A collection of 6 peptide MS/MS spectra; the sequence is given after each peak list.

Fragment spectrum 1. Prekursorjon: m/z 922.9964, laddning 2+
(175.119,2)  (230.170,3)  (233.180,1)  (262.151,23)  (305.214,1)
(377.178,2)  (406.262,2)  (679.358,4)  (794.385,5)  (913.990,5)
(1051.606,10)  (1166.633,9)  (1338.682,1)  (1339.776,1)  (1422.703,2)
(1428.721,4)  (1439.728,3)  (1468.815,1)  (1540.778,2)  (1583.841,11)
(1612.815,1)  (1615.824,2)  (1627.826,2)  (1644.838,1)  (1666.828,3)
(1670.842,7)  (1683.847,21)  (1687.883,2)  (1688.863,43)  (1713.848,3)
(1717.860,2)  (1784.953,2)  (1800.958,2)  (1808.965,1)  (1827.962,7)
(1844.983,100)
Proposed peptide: [TMTpro]-TTGDDIK[TMTpro]EDSR
Chance of being right: 0.99
Ion assignments: parent 1844.983, y2 262.151, b9 1583.841, y6 1051.606, y7 1166.633, b5 794.385, parent-H2O 2+ 913.990, b4 679.358, y10 1439.728, b1 406.262, y10-NH3 1422.703, y1 175.119, y3 377.178, tag ion 305.214, y9 1338.682, b8 1468.815, b7 1339.776

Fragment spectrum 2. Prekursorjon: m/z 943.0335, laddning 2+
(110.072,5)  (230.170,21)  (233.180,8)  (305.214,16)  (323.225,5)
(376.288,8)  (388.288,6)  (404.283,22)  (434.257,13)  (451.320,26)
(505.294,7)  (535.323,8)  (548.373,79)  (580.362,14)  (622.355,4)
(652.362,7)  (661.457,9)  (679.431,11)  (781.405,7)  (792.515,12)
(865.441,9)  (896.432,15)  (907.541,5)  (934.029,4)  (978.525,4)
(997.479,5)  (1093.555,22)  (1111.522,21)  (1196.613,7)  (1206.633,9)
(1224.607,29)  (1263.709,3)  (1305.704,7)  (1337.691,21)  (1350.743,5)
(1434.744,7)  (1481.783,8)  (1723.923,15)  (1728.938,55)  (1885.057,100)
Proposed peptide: [TMTpro]-VMSGGELDIVEK[TMTpro]
Chance of being right: 0.99
Ion assignments: parent 1885.057, y1 451.320, b8 1093.555, b1 404.283, tag ion 305.214, y2 580.362, y4 792.515, y3 679.431, b6 865.441, b9 1206.633, b2 535.323, a1 376.288, y11 1481.783, b10 1305.704, b11 1434.744, y5 907.541, y10 1350.743, b3 622.355, b7 978.525, parent-H2O 2+ 934.029, y9 1263.709

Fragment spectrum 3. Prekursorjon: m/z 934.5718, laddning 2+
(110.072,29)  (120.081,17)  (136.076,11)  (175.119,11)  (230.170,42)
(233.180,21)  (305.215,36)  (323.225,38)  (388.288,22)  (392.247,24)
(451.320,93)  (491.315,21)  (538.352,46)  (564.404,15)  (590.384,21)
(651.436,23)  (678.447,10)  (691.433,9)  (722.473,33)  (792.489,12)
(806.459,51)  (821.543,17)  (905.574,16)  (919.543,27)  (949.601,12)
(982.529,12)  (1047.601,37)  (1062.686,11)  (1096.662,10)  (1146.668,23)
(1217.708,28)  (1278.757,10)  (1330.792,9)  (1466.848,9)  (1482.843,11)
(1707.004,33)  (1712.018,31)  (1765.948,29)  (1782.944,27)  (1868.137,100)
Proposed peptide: [TMTpro]-SVVTDLQVAISK[TMTpro]
Chance of being right: 0.99
Ion assignments: parent 1868.137, y1 451.320, b5 806.459, y2 538.352, b7 1047.601, tag ion 305.215, y4 722.473, b9 1217.708, b6 919.543, b1 392.247, b8 1146.668, y3 651.436, b3 590.384, b2 491.315, y5 821.543, y6 949.601, y7 1062.686, y9 1278.757, b10 1330.792, b4 691.433

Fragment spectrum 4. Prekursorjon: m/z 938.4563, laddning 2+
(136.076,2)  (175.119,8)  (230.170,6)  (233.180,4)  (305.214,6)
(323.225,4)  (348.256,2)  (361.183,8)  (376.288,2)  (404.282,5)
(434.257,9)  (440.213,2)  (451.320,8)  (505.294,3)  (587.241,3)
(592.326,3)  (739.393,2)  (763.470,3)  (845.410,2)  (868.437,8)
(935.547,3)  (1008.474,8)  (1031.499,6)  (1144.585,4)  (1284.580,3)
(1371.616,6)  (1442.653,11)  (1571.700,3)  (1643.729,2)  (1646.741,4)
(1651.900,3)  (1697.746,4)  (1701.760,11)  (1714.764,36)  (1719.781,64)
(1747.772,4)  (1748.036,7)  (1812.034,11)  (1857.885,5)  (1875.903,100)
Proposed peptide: [TMTpro]-EASFEYLQNEGER
Chance of being right: 0.99
Ion assignments: parent 1875.903, y12 1442.653, b1 434.257, y8 1008.474, b5 868.437, y1 175.119, y3 361.183, tag ion 305.214, y11 1371.616, b6 1031.499, b7 1144.585, b3 592.326, b2 505.294, y10 1284.580, y5-NH3 587.241, imm Y 136.076, y7 845.410, b4 739.393

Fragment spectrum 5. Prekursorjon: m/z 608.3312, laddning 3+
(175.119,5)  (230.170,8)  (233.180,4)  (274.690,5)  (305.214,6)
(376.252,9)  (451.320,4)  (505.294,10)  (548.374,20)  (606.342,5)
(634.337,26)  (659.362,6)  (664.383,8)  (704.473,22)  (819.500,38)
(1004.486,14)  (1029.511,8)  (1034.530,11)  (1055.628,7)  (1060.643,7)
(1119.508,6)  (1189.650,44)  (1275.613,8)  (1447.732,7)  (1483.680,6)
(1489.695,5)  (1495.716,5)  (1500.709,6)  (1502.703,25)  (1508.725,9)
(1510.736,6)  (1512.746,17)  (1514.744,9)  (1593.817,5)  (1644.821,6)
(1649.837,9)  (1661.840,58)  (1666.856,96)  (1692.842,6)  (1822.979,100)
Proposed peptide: [TMTpro]-AEEPGTDDRPK[TMTpro]
Chance of being right: 0.99
Ion assignments: parent 1822.979, y8 1189.650, y4 819.500, b3 634.337, y3 704.473, y2 548.374, b7 1004.486, b2 505.294, b1 376.252, b9 1275.613, y10 1447.732, tag ion 305.214, b8 1119.508, a3 606.342, y2 2+ 274.690, y1 451.320

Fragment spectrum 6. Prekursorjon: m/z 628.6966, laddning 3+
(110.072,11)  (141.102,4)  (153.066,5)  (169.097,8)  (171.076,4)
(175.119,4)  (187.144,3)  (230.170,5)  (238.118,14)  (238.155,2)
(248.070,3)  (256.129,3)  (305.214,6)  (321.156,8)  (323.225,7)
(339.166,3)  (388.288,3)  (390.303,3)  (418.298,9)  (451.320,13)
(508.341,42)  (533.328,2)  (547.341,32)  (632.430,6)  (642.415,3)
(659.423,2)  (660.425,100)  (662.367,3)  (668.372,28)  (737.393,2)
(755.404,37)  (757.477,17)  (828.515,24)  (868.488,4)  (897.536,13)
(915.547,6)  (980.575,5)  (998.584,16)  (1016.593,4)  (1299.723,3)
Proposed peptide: [TMTpro]-IELPASTLSC[Carbamidomethyl]GK[TMTpro]
Chance of being right: 0.99
Ion assignments: b3 660.425, y2 508.341, y4 755.404, b2 547.341, y3 668.372, b5 828.515, b4 757.477, b7-H2O 998.584, int(PAS-H2O) 238.118, y1 451.320, b6-H2O 897.536, b1 418.298, int(PA) 169.097, tag ion 305.214, a3 632.430, b6 915.547, y5 868.488, int(PA-CO) 141.102, b7 1016.593, int(SC[Carbamidomethyl]) 248.070, a1 390.303, int(PAS) 256.129, b3-H2O 642.415, y4-H2O 737.393

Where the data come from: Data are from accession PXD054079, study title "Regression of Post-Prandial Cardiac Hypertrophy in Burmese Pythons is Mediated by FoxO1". The specimen is from Python bivittatus. Digestion protease: trypsin. Mass spectrometer: Q Exactive HF-X. Fragment m/z values are singly charged equivalents where a charge could be assigned, and as recorded otherwise.